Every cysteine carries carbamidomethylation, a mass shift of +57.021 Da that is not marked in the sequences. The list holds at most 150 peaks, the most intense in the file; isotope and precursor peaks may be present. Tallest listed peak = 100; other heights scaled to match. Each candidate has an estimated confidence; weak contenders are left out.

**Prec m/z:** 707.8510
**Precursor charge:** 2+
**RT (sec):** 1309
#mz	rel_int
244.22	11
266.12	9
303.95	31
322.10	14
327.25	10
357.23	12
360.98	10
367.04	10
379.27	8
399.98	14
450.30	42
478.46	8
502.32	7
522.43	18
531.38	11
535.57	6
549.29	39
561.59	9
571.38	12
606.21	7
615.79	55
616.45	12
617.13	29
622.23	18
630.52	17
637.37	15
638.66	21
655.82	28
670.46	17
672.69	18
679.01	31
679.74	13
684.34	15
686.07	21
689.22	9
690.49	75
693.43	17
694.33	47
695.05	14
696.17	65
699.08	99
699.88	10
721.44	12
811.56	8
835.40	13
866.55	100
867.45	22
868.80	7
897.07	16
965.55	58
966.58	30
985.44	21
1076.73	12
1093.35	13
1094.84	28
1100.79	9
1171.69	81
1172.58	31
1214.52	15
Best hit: ALHQVGDYTGEPK
Estimated confidence: confident, 99%
Modifications: none
Molecular formula: C62H95N17O21
Theoretical neutral mass: 1413.6888 Da
Error: -1.0 ppm
Share of listed intensity explained: 51%
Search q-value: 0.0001
Observed mass: 1413.687 Da
What each peak is: 244.22: y2+, 694.33: y6+, 866.55: y8+, 965.55: y9+, 1093.35: y10+, 615.79: y11++, 672.69: y12++, 322.10: b3+, 450.30: b4+, 549.29: b5+, 606.21: b6+, 303.95: b6++, 721.44: b7+, 985.44: b9+, 1171.69: b11+, 531.38: y5+ or b5-H2O+, 699.08: parent-H2O++, 966.58: y9+ 13C, 1172.58: b11+ 13C

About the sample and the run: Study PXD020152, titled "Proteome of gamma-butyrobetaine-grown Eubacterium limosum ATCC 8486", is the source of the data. The sample was taken from Eubacterium limosum. Experimental condition: strain: ATCC 8486; genome: CP019962.1; material: cells; treatment: gamma-butyrobetaine as growth substrate; dose: 50 mM; medium: defined anaerobic low salt medium. Peptides were generated by digestion with trypsin. Measured on Orbitrap Fusion. Fragments were measured at unit resolution, so match them within 0.5 m/z.